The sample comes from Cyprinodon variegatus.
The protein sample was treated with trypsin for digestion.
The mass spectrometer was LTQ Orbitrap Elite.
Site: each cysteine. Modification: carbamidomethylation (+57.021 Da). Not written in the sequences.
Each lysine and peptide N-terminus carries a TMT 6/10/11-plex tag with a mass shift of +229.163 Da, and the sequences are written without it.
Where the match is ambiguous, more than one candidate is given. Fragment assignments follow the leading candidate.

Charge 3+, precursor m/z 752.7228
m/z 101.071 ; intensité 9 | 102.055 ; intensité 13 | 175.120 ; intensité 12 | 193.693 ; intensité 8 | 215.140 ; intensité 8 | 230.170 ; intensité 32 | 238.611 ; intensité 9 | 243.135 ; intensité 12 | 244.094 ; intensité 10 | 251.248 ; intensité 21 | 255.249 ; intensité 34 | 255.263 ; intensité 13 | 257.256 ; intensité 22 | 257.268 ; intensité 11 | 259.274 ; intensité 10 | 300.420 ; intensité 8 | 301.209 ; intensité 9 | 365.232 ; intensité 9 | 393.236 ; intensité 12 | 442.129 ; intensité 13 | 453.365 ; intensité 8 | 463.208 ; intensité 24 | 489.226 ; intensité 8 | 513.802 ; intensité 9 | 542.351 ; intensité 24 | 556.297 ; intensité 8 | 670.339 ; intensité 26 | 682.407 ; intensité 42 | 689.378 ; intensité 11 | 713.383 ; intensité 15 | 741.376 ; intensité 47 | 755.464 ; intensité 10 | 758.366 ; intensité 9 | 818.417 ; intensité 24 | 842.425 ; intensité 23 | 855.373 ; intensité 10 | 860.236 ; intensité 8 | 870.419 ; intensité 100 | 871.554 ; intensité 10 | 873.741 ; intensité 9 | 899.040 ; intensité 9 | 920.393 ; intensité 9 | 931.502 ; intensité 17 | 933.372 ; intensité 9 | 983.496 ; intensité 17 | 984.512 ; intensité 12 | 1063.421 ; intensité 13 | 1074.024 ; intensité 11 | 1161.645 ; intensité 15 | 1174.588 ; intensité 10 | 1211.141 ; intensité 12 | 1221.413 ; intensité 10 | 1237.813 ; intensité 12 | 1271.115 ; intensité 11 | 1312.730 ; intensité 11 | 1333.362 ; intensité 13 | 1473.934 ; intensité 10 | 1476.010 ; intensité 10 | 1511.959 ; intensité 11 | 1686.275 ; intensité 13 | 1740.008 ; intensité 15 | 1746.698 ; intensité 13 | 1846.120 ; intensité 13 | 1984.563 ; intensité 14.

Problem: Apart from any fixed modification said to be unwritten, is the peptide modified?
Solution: No reportable modification.

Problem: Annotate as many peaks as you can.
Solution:
m/z 101.071: immonium Q
m/z 102.055: immonium E
m/z 175.120: y1
m/z 230.170: cleaved tag
m/z 393.236: b1
m/z 463.208: y3
m/z 556.297: b2
m/z 670.339: b4
m/z 689.378: y5
m/z 713.383: a5
m/z 741.376: b5
m/z 818.417: y6
m/z 842.425: y15-NH3^2
m/z 870.419: b6
m/z 931.502: y7
m/z 983.496: b7
m/z 1174.588: y9

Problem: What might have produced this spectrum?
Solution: YYGGAEIVDQIELLCQR
Conf.: 99%
Runners-up: none

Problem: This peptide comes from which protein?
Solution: Serine hydroxymethyltransferase (A0A3Q2C8F6), residues 133 to 149.